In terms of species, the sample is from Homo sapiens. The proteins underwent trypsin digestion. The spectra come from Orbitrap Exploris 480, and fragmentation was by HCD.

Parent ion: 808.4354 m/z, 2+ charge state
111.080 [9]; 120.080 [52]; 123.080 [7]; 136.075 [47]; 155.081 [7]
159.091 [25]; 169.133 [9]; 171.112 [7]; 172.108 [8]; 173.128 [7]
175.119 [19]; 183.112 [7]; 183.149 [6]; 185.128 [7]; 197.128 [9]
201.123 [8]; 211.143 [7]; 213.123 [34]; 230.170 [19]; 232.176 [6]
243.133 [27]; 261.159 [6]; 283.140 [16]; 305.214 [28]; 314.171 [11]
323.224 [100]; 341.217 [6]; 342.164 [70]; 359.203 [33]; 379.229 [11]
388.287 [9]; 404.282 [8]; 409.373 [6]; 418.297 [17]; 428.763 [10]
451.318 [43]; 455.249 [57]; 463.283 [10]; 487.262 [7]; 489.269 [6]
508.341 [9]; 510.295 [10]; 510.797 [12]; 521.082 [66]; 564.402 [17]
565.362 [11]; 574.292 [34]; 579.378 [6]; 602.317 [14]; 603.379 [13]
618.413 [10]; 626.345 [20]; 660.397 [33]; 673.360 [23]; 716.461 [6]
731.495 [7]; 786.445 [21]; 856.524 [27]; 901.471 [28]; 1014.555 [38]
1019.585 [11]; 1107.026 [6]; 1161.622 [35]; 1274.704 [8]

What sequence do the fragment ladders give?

Precursor (2+) at m/z 808.4354: neutral mass 1614.856 Da.

Here is the y series, read from the C-terminus and starting from water plus a proton (19.018):
y1 175.119: +156.101 = R
y3 359.203: +184.084 = a mass that would fit P + S
y4 487.262: +128.059 = Q
y5 574.292: +87.030 = S
y6 673.360: +99.068 = V
y7 786.445: +113.085 = L/I
y8 901.471: +115.026 = D
y9 1014.555: +113.084 = L/I
y10 1161.622: +147.067 = F
y11 1274.704: +113.082 = L/I
From the last y ion to the intact peptide (MH+): 341.16 = residues left unassigned

b-ion ladder, read starting at the N-terminus, from a single proton (1.007):
b? 213.123: +212.116 = residues left unassigned
b? 342.164: +129.041 = E
b? 455.249: +113.085 = L/I
b? 602.317: +147.068 = F

So far the sequence reads {212.116}ELFLDLVSQ{184.084}R, with masses in place of the unread parts. I and L are not distinguished.

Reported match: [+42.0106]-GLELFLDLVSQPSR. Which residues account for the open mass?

The gap of 212.116 is [+42.0106]-GL, calculated 212.116.
The gap of 184.084 is PS, calculated 184.085.
Calculated mass 1614.862 Da; observed 1614.856 Da.

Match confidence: 99%
Explained peaks: 120.080 [F immonium]; 175.119 [y1]; 185.128 [a2]; 213.123 [b2]; 314.171 [a3]; 342.164 [b3]; 359.203 [y3]; 455.249 [b4]; 487.262 [y4]; 489.269 [int. LFLD]; 574.292 [y5]; 602.317 [b5]; 673.360 [y6]; 786.445 [y7]; 901.471 [y8]; 1014.555 [y9]; 1161.622 [y10]; 1274.704 [y11]